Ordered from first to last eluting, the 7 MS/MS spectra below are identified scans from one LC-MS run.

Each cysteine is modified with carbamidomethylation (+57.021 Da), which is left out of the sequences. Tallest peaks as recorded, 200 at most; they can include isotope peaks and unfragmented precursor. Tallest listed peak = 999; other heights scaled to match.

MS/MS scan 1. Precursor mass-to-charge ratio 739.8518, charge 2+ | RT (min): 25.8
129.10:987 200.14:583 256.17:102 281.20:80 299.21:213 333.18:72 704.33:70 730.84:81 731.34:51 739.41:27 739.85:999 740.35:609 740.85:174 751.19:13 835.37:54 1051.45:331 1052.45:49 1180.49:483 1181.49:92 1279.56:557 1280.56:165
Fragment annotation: 129.10 = y1-18, 200.14 = b2, 281.20 = b3-18, 299.21 = b3, 333.18 = y3, 704.33 = y13(2+), 730.84 = precursor-18(2+), 731.34 = precursor-18(2+) isotope, 739.85 = precursor(2+), 740.35 = precursor(2+) isotope, 740.85 = precursor(2+) 2nd isotope, 835.37 = y8, 1051.45 = y10, 1052.45 = y10 isotope, 1180.49 = y11, 1181.49 = y11 isotope, 1279.56 = y12, 1280.56 = y12 isotope
Interpretation: AKVESEGNTTEGEK
Confidence: 0.90
Close rivals: none in contention
Modified residues: none
Theoretical neutral mass: 1477.6896 Da
Cleavages seen: 6 of 13
Residues the ladder does not order: S5-E6, G7-E11, G12-K14

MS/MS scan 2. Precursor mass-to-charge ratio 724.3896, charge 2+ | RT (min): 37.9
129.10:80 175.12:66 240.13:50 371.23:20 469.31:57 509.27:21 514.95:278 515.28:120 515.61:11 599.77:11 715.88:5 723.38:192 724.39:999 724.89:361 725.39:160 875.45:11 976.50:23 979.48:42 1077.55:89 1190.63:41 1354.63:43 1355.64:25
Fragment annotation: 175.12 = y1, 240.13 = b2-18, 371.23 = b3, 724.39 = precursor(2+), 724.89 = precursor(2+) isotope, 725.39 = precursor(2+) 2nd isotope, 875.45 = y7, 976.50 = y8, 1077.55 = y9, 1190.63 = y10
Interpretation: KEITTQDDIKTR
Confidence: 0.90
Close rivals: none in contention
Modified residues: none
Theoretical neutral mass: 1446.7678 Da
Cleavages seen: 5 of 11
Residues the ladder does not order: K1-E2, Q6-T11

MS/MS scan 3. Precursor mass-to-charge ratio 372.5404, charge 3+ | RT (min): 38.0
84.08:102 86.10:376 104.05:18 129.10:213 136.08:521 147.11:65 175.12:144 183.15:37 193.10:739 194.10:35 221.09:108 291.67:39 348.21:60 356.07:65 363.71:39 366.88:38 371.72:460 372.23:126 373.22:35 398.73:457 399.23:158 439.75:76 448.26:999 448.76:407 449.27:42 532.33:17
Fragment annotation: 86.10 = immonium L/I, 136.08 = immonium Y, 175.12 = y1, 193.10 = a2, 194.10 = a2 isotope, 221.09 = b2, 291.67 = y4(2+), 348.21 = y5(2+), 398.73 = y6(2+), 399.23 = y6(2+) isotope, 439.75 = y7-17(2+), 448.26 = y7(2+), 448.76 = y7(2+) isotope
Interpretation: GYVTLHNRR
Confidence: 0.99
Close rivals: none in contention
Modified residues: none
Theoretical neutral mass: 1114.5996 Da
Cleavages seen: 5 of 8
Residues the ladder does not order: G1-Y2, H6-R8

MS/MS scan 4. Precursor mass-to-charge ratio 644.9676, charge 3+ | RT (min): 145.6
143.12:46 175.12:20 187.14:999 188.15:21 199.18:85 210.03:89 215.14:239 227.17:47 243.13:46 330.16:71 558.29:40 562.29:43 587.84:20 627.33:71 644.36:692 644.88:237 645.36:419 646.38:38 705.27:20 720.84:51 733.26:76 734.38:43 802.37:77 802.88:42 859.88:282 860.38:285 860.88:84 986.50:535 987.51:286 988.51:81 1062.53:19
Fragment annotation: 175.12 = y1, 187.14 = a2, 188.15 = a2 isotope, 215.14 = b2, 330.16 = b3, 562.29 = y10(2+), 720.84 = y13(2+), 802.37 = y14(2+), 859.88 = y15(2+), 860.38 = y15(2+) isotope, 860.88 = y15(2+) 2nd isotope, 986.50 = y9, 987.51 = y9 isotope, 988.51 = y9 2nd isotope
Interpretation: TLDYMDAHPECGVLGVR
Confidence: 0.90
Close rivals: none in contention
Modified residues: only the fixed ones
Theoretical neutral mass: 1931.8870 Da
Cleavages seen: 6 of 16
Residues the ladder does not order: T1-L2, M5-A7, P9-V16

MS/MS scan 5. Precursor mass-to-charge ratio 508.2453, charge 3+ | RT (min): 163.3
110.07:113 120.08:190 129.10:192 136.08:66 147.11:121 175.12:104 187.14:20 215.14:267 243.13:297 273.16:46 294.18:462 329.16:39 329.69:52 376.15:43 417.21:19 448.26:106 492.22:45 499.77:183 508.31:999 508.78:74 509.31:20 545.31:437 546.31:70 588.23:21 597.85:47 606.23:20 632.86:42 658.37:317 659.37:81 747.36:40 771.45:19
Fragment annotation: 120.08 = immonium F, 129.10 = y1-18, 147.11 = y1, 273.16 = y5(2+), 294.18 = y2, 448.26 = y4, 545.31 = y5, 546.31 = y5 isotope, 588.23 = b7-18, 606.23 = b7
Interpretation: MGGMTAGMQLPPGFK
Confidence: 0.90
Close rivals: none in contention
Modified residues: none
Theoretical neutral mass: 1521.7142 Da
Cleavages seen: 5 of 14
Residues the ladder does not order: M1-G7, M8-L10, P12-G13

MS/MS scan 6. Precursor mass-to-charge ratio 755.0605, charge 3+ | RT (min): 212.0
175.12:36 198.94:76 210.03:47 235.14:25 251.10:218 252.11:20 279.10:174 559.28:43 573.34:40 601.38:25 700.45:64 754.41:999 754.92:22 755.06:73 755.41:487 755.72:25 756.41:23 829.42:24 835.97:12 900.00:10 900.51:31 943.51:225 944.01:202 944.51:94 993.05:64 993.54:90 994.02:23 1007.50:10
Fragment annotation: 251.10 = a2, 252.11 = a2 isotope, 279.10 = b2, 601.38 = y5, 700.45 = y6, 755.06 = precursor(3+), 900.00 = y16(2+), 943.51 = y17(2+), 944.01 = y17(2+) isotope, 944.51 = y17(2+) 2nd isotope, 993.05 = y18(2+)
Interpretation: DYVSEVDRAAEQSIVNALRK
Confidence: 0.90
Close rivals: none in contention
Modified residues: none
Theoretical neutral mass: 2262.1604 Da
Cleavages seen: 5 of 19
Residues the ladder does not order: D1-Y2, E5-I14, N16-K20

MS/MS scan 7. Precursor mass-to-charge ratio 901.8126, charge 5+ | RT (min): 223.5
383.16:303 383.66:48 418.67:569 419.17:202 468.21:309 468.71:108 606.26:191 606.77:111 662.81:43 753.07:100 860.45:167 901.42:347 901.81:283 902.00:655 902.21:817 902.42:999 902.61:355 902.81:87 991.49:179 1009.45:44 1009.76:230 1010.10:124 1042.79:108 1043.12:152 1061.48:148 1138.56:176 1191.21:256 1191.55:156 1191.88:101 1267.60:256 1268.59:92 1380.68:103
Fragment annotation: 383.16 = b7(2+), 383.66 = b7(2+) isotope, 418.67 = b8(2+), 419.17 = b8(2+) isotope, 468.21 = b9(2+), 468.71 = b9(2+) isotope, 606.26 = b11(2+), 606.77 = b11(2+) isotope, 662.81 = b12(2+), 860.45 = y7, 901.81 = precursor(5+), 902.00 = precursor(5+) isotope, 902.21 = precursor(5+) 2nd isotope, 991.49 = y8, 1138.56 = y9, 1267.60 = y10, 1380.68 = y11
Interpretation: HNFDGGHAVFELADGGHHDHMVNVDTSEVIEFMDAEIEKR
Confidence: 0.90
Close rivals: none in contention
Modified residues: none
Theoretical neutral mass: 4504.0237 Da
Cleavages seen: 10 of 39
Residues the ladder does not order: H1-H7, F10-E11, A13-V29, D34-R40

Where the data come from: Source organism: Pseudomonas putida KT2440. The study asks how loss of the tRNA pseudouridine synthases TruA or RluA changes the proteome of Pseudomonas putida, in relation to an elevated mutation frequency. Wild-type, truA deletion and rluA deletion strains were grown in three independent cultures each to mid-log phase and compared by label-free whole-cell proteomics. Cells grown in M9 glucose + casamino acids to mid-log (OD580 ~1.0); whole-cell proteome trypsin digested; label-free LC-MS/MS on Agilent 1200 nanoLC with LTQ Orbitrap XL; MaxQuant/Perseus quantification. Sample conditions: strain: PaW85 (KT2440 isogenic); material: whole cells; genotype: truA deletion; medium: M9 glucose + casamino acids; time: mid-log phase. The protease used was trypsin. Instrument | LTQ Orbitrap XL.